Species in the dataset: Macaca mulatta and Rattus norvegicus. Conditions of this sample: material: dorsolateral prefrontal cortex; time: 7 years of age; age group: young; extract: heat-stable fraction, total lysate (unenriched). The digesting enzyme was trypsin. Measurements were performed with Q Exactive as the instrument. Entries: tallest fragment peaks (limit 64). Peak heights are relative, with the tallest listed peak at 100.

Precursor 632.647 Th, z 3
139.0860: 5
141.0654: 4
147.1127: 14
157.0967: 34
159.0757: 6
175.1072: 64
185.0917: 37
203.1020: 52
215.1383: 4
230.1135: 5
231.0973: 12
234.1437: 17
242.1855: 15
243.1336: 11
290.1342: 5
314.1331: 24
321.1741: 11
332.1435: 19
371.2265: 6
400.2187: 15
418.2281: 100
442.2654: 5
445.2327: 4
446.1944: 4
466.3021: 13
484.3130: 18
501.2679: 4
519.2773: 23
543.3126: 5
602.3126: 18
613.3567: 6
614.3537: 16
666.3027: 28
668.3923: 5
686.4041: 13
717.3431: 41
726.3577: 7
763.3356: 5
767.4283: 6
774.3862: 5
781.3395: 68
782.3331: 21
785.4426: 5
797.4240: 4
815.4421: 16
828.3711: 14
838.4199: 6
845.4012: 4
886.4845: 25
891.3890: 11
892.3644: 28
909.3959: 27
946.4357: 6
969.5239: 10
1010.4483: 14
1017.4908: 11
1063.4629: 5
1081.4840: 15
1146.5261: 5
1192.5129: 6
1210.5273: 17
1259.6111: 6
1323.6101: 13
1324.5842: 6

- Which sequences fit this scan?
    TTELKLEATQDM[Oxidation]TPSSK 99%

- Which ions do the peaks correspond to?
  147.1127 is y1 | 234.1437 is y2 | 321.1741 is y3 | 418.2281 is y4 | 519.2773 is y5 | 666.3027 is y6 | 781.3395 is y7 | 909.3959 is y8 | 1010.4483 is y9 | 1081.4840 is y10 | 1210.5273 is y11 | 1323.6101 is y12 | 726.3577 is y13(2+) | 203.1020 is b2 | 332.1435 is b3 | 445.2327 is b4 | 686.4041 is b6 | 815.4421 is b7 | 886.4845 is b8 | 400.2187 is y4-H2O | 501.2679 is y5-H2O | 602.3126 is y6-CH4SO | 763.3356 is y7-H2O | 845.4012 is y8-CH4SO | 891.3890 is y8-H2O | 892.3644 is y8-NH3 | 446.1944 is y8-H2O(2+) | 1063.4629 is y10-H2O | 1146.5261 is y11-CH4SO | 1192.5129 is y11-H2O | 1259.6111 is y12-CH4SO | 717.3431 is y13-H2O(2+) | 774.3862 is y14-NH3(2+) | 838.4199 is y15-H2O(2+) | 185.0917 is b2-H2O | 314.1331 is b3-H2O | 668.3923 is b6-H2O | 969.5239 is b9-H2O | 175.1072 is a2 | 215.1383 is int EL-CO | 230.1135 is int TQ | 231.0973 is int TE | 242.1855 is int LK | 243.1336 is int EL | 371.2265 is int ELK | 442.2654 is int KLEA | 484.3130 is int ELKL

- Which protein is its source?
  Microtubule-associated protein (MAP2, F6Y384, Macaca mulatta), residues 1067 to 1083 (shared; other genes: 1).

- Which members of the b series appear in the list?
  b2, b3, b4, b6, b7 and b8.